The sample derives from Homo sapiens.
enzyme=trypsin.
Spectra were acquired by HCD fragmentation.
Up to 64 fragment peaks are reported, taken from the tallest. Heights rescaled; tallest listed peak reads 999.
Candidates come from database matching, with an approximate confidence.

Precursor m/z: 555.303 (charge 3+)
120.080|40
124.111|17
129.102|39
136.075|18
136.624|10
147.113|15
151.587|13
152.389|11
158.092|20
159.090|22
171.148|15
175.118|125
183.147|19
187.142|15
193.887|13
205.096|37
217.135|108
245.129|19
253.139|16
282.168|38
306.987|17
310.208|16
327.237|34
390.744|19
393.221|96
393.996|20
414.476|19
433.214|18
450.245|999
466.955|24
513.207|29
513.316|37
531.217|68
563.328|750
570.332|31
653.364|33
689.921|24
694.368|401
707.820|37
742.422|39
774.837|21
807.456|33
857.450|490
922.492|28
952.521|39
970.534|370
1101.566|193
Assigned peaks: {"120.08": "imm(F)", "158.09": "y1-NH3", "159.09": "imm(W)", "175.12": "y1", "205.10": "GF internal", "217.14": "IM-CO internal", "245.13": "IM internal", "282.17": "y5^2", "310.21": "b3-NH3", "327.24": "b3", "393.22": "y3", "433.21": "y4-NH3", "450.25": "y4", "513.32": "b4", "563.33": "y5", "570.33": "b5", "694.37": "y6", "742.42": "b7", "807.46": "y7", "857.45": "b8", "952.52": "b9-H2O", "970.53": "b9", "1101.57": "b10"}
First choice: KVVWGTADIMIGFAR
Certainty: 0.99
Modified residues: none
Chemical formula: C77H122N20O19S
Monoisotopic mass: 1662.8916 Da
Bond coverage: 10 of 14
Organism: Homo sapiens
Stretches of unproven order: K1-V3, T6-A7, F13-A14